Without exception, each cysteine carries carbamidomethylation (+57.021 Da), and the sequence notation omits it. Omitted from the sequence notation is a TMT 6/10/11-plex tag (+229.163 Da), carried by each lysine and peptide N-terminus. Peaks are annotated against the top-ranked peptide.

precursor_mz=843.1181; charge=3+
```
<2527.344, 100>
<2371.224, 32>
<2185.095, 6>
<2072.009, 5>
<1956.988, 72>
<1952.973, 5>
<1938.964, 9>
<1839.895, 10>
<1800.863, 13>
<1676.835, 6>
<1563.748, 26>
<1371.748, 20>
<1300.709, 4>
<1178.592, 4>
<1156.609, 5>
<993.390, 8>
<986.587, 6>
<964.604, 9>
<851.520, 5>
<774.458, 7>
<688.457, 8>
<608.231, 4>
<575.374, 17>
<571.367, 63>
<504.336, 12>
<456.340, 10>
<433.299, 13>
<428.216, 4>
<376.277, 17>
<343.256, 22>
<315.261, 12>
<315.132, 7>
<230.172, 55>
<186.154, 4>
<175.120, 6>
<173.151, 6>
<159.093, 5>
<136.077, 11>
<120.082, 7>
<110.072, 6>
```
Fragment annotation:
2527.344  parent
1956.988  y17
571.367  b3
230.172  intact tag
1563.748  b13
343.256  b1
1371.748  y11
575.374  y4
376.277  y1
433.299  y2
315.261  a1
504.336  y3
136.077  immonium Y
1839.895  b15
456.340  b2
1938.964  y17-18
964.604  y7
688.457  y5
1676.835  b14
2185.095  y19
1156.609  b9
2072.009  y18
851.520  y6
1952.973  b16
1300.709  y10
Matches:
* LIDPASNTDAAQDLYIAAGK and a sodium ion in place of a proton (+21.982 Da), position not fixed by the fragments	0.90

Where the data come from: Biological source: Cupriavidus necator H16. Proteolysis was carried out with trypsin. The measurements were made on Q Exactive. Multiply charged fragments may be listed at their singly charged m/z, since the data were charge-deconvoluted.